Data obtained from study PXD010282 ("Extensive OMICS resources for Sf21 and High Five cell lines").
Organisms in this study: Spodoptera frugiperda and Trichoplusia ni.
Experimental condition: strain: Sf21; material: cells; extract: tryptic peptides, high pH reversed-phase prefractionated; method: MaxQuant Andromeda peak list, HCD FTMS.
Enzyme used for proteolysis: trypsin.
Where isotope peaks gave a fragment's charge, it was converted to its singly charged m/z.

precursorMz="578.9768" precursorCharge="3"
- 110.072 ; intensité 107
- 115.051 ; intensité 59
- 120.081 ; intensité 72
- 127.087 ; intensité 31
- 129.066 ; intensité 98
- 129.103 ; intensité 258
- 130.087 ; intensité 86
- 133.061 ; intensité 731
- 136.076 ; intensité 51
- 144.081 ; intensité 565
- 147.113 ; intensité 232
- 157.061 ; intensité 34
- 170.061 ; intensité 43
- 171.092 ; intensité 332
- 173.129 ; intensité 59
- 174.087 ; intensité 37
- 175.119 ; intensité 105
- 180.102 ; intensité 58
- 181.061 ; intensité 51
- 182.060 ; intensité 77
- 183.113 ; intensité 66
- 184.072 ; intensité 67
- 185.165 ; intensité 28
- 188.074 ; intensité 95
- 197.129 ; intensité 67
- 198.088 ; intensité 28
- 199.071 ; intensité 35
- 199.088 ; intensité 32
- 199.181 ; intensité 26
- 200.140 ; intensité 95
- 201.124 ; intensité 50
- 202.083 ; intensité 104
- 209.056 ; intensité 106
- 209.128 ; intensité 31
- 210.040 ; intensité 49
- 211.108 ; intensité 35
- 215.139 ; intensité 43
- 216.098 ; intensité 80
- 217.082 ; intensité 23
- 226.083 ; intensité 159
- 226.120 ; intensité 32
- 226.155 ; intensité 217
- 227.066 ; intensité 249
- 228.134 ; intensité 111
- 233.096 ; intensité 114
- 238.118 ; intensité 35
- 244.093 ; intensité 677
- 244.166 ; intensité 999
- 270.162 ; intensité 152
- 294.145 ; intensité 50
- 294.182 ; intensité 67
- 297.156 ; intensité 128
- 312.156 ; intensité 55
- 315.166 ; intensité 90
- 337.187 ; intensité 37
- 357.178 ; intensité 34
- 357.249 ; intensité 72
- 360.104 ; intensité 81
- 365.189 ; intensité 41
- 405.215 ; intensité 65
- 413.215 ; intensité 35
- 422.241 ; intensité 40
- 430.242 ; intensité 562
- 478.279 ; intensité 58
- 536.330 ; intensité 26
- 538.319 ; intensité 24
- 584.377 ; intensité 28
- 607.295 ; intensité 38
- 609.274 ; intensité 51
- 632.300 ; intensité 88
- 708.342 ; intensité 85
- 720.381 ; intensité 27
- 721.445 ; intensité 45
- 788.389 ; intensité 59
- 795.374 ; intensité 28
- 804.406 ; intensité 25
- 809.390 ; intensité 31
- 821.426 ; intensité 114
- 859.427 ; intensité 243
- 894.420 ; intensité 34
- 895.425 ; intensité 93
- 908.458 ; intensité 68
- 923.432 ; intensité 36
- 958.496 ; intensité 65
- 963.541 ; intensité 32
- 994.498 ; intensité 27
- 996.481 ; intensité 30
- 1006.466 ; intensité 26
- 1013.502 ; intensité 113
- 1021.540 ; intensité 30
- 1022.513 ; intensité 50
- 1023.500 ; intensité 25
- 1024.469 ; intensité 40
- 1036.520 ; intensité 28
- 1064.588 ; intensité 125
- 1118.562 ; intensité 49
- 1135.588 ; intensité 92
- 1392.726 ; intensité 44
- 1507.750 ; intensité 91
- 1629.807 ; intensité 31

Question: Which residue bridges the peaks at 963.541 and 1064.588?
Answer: The two peaks differ by 101.047; this matches threonine (T), residue mass 101.048.

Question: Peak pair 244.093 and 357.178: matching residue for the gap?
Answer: The gap comes to 113.085. The residue that fits is leucine or isoleucine (L/I), residue mass 113.084.

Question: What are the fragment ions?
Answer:
110.072,imm(H)
129.103,y1-H2O
130.087,y1-NH3
147.113,y1
216.098,a2
226.083,b2-H2O
226.155,y2-H2O
227.066,b2-NH3
244.093,b2
244.166,y2
297.156,LNS-H2O internal
315.166,LNS internal
357.178,b3
357.249,y3
478.279,HQVI internal
584.377,y5
963.541,y8
996.481,b9-H2O
1064.588,y9

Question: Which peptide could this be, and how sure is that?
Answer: DQLNSLTNQHQVIPK - firm